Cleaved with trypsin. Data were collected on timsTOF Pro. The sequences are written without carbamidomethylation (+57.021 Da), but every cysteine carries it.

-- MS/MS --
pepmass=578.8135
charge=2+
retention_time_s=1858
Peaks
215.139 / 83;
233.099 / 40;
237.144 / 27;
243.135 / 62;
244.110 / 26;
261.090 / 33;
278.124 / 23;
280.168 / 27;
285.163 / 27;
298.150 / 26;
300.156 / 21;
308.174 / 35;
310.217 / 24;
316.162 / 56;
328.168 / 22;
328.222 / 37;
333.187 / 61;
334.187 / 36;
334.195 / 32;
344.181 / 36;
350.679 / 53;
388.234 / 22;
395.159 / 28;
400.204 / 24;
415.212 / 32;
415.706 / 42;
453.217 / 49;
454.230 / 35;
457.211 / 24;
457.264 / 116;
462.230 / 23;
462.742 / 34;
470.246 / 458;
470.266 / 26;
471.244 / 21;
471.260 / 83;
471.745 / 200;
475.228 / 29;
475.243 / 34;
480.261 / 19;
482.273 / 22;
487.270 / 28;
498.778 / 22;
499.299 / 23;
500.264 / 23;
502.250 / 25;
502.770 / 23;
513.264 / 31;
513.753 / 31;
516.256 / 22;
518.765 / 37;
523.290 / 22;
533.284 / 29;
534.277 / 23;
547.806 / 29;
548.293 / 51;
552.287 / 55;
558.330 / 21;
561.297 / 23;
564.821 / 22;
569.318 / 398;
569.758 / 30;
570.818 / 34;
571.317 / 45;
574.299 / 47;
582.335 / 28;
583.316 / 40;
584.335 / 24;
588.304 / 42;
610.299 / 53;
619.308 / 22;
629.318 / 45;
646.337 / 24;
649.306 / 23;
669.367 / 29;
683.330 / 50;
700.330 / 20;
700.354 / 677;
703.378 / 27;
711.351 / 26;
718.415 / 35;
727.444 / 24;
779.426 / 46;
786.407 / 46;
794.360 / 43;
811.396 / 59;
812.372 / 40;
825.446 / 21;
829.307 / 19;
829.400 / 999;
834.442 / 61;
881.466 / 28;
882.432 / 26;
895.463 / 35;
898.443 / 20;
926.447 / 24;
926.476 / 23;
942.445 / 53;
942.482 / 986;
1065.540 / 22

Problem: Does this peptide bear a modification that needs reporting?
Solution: No, none to report.

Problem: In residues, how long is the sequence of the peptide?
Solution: The peptide is 10 residues long.

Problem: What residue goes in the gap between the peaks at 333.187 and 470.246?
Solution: The observed gap, 137.059, agrees with the residue mass of histidine (H), 137.059.

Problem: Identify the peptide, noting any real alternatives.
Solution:
  TIIEMVHGTR | 0.99

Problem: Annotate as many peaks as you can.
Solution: [(215.139, "b2"), (243.135, "IE internal"), (261.090, "EM internal"), (285.163, "y5(2+)"), (310.217, "b3-H2O"), (316.162, "y3-NH3"), (328.222, "b3"), (333.187, "y3"), (350.679, "y6(2+)"), (453.217, "y4-NH3"), (457.264, "b4"), (462.742, "y8-H2O(2+)"), (470.246, "y4"), (471.745, "y8(2+)"), (552.287, "y5-NH3"), (569.318, "y5"), (588.304, "b5"), (669.367, "b6-H2O"), (683.330, "y6-NH3"), (700.354, "y6"), (811.396, "y7-H2O"), (812.372, "y7-NH3"), (829.400, "y7"), (881.466, "b8"), (942.482, "y8")]

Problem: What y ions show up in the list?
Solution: y3, y4, y5, y6, y7 and y8.

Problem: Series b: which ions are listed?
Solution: b2, b3, b4, b5 and b8.

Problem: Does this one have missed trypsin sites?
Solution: None.

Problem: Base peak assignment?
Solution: The peak at m/z 829.400 is assigned to y7, which represents the last 7 residues (EMVHGTR), charge 1+.